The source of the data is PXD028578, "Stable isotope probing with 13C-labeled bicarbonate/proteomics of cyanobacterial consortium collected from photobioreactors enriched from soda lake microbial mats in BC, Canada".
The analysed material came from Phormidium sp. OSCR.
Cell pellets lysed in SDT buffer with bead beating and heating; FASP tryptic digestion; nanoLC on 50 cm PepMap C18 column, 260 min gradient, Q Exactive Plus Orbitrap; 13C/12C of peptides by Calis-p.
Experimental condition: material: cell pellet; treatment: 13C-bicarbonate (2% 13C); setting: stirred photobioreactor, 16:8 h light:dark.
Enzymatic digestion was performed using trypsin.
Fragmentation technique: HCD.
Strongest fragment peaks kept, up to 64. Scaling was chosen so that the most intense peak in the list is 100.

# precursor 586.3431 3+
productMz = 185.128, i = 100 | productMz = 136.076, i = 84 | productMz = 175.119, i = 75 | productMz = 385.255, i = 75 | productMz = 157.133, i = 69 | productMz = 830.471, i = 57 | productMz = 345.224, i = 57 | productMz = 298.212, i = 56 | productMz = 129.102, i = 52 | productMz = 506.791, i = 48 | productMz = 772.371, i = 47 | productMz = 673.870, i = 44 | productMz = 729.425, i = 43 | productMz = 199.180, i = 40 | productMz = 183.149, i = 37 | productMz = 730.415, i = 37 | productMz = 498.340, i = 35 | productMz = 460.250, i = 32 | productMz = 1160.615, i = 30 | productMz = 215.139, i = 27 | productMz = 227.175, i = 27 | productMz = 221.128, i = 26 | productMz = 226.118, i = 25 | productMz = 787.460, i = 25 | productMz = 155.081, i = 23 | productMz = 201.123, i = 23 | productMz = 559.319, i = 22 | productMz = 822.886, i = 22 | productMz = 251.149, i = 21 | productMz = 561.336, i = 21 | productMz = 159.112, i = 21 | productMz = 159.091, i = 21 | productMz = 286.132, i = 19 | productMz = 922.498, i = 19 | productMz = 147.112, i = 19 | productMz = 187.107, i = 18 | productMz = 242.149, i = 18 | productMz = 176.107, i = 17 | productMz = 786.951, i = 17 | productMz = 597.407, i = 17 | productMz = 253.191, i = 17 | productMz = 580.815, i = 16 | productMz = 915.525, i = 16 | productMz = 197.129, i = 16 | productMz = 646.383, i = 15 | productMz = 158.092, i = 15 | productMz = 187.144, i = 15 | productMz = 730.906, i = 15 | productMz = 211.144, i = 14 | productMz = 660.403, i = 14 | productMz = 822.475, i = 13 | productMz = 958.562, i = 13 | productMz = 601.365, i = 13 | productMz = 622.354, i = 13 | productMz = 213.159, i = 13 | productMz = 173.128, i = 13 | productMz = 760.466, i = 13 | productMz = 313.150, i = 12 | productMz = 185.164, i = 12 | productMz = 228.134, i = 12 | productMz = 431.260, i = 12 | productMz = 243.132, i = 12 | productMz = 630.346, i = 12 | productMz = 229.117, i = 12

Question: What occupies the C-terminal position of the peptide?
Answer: It is arginine (R).

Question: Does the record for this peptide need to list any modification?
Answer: Nope.

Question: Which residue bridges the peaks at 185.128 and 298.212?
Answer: The gap comes to 113.084. The residue that fits is leucine or isoleucine (L/I), residue mass 113.084.

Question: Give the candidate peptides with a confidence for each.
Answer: LALLSVSDKTGLVDLGR - almost certain, 99%

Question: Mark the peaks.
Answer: [(175.119, "y1 +R"), (345.224, "y3 +LG"), (460.250, "y4 +D"), (559.319, "y5 +V"), (729.425, "y7 +GL"), (830.471, "y8 +T"), (958.562, "y9 +K"), (1160.615, "y11 +SD"), (580.815, "y11(2+)"), (630.346, "y12(2+) +V"), (673.870, "y13(2+) +S"), (730.415, "y14(2+) +L"), (786.951, "y15(2+) +L"), (822.475, "y16(2+) +A"), (185.128, "b2 +LA"), (298.212, "b3 +L"), (158.092, "y1-NH3"), (157.133, "a2"), (159.112, "internal SV-CO"), (173.128, "internal LS-CO"), (185.164, "internal LV-CO"), (187.107, "internal SV"), (199.180, "internal LL-CO"), (201.123, "internal LS"), (213.159, "internal LV"), (227.175, "internal LL"), (229.117, "internal DL")]

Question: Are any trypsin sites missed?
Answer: No cut occurred after K9, so the count is 1.

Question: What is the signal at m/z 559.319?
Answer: Ion: y5. m/z: 559.319. Corresponds to the last 5 residues (VDLGR), charge 1+.